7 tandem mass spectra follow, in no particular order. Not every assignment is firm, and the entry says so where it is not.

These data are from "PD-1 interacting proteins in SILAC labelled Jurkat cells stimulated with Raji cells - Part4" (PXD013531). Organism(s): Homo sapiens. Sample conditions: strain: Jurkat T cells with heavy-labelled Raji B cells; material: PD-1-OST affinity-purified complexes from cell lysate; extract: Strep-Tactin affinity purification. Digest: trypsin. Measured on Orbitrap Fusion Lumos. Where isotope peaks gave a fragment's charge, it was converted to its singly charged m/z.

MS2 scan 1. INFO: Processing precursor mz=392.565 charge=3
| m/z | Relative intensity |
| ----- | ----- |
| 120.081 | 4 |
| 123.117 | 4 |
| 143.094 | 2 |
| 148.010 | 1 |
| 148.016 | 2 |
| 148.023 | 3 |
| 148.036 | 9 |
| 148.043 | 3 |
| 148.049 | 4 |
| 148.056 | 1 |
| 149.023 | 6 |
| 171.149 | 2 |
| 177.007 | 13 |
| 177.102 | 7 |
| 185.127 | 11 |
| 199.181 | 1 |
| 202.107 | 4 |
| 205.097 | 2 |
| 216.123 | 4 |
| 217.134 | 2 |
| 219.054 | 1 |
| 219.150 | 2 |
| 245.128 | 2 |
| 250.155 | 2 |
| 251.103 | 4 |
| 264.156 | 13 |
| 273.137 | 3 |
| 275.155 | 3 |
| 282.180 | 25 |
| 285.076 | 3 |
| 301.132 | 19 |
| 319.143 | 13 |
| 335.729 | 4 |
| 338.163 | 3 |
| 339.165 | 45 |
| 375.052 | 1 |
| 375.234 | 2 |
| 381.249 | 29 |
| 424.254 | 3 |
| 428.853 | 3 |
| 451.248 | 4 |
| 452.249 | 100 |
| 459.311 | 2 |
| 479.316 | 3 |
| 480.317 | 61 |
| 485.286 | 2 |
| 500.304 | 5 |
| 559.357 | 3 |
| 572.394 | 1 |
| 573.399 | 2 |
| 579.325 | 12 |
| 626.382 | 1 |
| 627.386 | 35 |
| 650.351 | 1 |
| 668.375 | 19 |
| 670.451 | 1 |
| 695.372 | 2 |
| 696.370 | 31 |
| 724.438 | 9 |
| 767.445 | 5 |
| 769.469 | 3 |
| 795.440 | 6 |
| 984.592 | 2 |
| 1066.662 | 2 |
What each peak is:
120.081,F immonium
185.127,y1
217.134,internal PF-CO
245.128,internal PF
275.155,b5²⁺
282.180,y2
339.165,b3
381.249,y3
424.254,a4
452.249,b4
480.317,y4
627.386,y5
668.375,a6
696.370,b6
724.438,y6
767.445,a7
795.440,b7
Ranked matches:
1. R(+10.01)GDLPFVVPR(+10.01): 99%
PTMs: a heavy SILAC label on R1 and a heavy SILAC label on R10 | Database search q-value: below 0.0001 | Source protein: Myosin-9 (MYH9, P35579) | Organism: Homo sapiens

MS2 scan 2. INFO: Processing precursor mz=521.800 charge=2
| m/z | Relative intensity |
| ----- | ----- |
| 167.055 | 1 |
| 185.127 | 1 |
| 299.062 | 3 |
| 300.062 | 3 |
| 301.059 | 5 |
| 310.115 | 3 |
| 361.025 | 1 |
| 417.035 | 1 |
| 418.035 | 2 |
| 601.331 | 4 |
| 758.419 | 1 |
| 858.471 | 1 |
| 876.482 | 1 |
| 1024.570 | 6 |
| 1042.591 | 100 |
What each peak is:
185.127,y1
858.471,b7
876.482,y7
1042.591,p
Ranked matches:
1. R(+10.01)LNISYTR(+10.01): 50%

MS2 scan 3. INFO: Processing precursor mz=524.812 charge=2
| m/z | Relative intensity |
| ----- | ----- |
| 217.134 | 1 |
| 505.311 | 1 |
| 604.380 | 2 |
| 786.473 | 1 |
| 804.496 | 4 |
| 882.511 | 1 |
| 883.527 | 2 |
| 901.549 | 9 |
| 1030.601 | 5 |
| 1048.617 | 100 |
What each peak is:
505.311,b4
604.380,b5
882.511,y7
1048.617,p
Ranked matches:
1. R(+10.01)IQPVPYR(+10.01): 85%
PTMs: a heavy SILAC label on R1 and a heavy SILAC label on R8 | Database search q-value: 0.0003 | Source protein: RCC1-like G exchanging factor-like protein (RCC1L, Q96I51) | Organism: Homo sapiens

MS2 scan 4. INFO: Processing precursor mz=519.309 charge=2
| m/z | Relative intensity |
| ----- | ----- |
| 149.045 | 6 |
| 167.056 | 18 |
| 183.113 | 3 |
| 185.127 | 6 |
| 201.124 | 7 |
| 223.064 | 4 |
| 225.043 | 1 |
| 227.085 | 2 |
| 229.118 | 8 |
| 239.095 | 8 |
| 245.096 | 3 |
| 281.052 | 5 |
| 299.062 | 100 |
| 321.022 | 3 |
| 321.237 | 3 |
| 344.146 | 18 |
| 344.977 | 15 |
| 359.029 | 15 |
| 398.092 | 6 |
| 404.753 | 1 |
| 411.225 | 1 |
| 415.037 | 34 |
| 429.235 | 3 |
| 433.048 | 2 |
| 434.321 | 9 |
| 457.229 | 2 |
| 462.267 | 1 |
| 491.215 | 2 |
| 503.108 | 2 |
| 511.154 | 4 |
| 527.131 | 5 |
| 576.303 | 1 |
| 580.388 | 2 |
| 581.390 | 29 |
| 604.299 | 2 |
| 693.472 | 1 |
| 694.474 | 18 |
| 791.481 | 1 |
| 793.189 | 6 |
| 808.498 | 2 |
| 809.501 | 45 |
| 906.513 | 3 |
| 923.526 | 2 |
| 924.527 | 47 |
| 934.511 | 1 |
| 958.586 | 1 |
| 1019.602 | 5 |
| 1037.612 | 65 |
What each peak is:
185.127,y1
201.124,a2
229.118,b2
321.237,y2
344.146,b3
429.235,a4
434.321,y3
457.229,b4
491.215,internal DDLF
576.303,a5
581.390,y4
604.299,b5
694.474,y5
809.501,y6
906.513,y7-H2O
924.527,y7
1037.612,p
Ranked matches:
1. LDDLFLK(+8.01)R(+10.01): 99%
PTMs: a heavy SILAC label on K7 and a heavy SILAC label on R8 | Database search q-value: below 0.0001 | Source protein: Leucine-rich PPR motif-containing protein, mitochondrial (LRPPRC, P42704) | Organism: Homo sapiens

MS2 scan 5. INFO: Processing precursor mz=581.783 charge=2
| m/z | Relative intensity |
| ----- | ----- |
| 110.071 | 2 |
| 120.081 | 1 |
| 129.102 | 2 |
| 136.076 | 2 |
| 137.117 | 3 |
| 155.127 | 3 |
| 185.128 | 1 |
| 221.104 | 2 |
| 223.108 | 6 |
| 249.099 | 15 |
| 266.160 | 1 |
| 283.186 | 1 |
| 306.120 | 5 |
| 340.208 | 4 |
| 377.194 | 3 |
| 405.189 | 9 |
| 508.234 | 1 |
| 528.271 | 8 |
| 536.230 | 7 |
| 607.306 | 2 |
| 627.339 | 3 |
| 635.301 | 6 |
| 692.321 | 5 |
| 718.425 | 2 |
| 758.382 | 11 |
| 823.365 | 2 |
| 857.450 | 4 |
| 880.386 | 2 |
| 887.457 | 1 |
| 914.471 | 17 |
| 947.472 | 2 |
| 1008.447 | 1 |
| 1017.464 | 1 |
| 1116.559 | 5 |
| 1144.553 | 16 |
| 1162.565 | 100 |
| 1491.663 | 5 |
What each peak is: nothing assigned
Ranked matches: unassigned

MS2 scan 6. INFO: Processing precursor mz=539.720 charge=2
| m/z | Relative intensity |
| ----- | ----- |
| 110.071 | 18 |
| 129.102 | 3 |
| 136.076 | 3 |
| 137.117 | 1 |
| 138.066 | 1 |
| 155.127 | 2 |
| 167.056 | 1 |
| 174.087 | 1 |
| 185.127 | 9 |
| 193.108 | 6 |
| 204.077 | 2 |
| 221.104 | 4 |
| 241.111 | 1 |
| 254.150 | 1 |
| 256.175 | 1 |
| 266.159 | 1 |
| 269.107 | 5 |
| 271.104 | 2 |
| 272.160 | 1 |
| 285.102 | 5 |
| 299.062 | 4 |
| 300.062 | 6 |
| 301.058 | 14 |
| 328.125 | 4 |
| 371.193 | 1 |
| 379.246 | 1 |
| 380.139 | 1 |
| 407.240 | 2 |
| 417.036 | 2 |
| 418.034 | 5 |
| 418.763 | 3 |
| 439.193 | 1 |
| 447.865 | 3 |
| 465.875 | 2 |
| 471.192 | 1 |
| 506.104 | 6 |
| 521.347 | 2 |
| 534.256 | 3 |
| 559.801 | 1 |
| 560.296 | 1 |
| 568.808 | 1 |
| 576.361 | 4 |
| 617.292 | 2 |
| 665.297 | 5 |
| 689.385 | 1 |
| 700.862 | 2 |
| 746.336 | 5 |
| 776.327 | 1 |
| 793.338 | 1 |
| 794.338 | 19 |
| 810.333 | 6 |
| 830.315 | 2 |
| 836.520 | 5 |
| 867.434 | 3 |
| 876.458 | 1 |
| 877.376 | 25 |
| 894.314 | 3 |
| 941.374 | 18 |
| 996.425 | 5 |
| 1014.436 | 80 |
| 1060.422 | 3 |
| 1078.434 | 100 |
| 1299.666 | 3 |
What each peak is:
110.071,H immonium
136.076,Y immonium
185.127,y1
221.104,b2-CH4SO
285.102,b2
371.193,y3
439.193,y7-CH4SO²⁺
471.192,y7²⁺
534.256,y4
665.297,y5
776.327,y6-H2O
794.338,y6
830.315,b7-CH4SO
877.376,y7-CH4SO
894.314,b7
941.374,y7
1078.434,p
Ranked matches:
1. HM(+15.99)EMYADR(+10.01): 98%
PTMs: oxidation on M2 and a heavy SILAC label on R8 | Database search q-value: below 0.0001 | Source protein: Acetyl-CoA carboxylase 1 (ACACA, Q13085) | Organism: Homo sapiens

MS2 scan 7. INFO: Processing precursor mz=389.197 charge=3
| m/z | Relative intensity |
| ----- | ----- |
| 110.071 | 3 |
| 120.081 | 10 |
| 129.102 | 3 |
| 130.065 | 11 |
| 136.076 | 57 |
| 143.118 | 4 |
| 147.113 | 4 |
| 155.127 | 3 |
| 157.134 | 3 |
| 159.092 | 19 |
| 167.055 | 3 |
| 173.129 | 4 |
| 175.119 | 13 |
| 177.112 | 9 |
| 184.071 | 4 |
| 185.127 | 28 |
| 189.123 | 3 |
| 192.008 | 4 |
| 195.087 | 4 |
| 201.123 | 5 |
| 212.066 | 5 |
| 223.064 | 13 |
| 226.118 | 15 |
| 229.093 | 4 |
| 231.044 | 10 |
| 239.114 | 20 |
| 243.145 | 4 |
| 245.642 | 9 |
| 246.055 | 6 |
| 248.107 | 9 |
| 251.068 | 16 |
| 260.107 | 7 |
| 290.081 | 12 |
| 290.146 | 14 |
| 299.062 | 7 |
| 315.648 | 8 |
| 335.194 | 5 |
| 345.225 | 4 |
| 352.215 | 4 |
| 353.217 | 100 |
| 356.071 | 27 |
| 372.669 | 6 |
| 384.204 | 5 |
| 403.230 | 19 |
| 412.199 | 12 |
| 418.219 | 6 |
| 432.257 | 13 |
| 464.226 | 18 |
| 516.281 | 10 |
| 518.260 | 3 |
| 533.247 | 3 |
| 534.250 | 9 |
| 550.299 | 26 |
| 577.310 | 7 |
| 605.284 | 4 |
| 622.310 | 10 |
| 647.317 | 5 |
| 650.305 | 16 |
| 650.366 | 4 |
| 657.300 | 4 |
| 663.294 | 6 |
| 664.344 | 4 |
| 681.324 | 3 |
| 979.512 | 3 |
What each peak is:
110.071,H immonium
136.076,Y immonium
159.092,W immonium
177.112,y3²⁺
185.127,y1
226.118,internal PQ
239.114,b2
353.217,y3
412.199,internal PQW
464.226,b4
516.281,y4
622.310,a5
650.305,b5
Ranked matches:
1. THPQWYPAR(+10.01): 95%
PTMs: a heavy SILAC label on R9 | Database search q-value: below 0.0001 | Source protein: Very-long-chain enoyl-CoA reductase (TECR, Q9NZ01) | Organism: Homo sapiens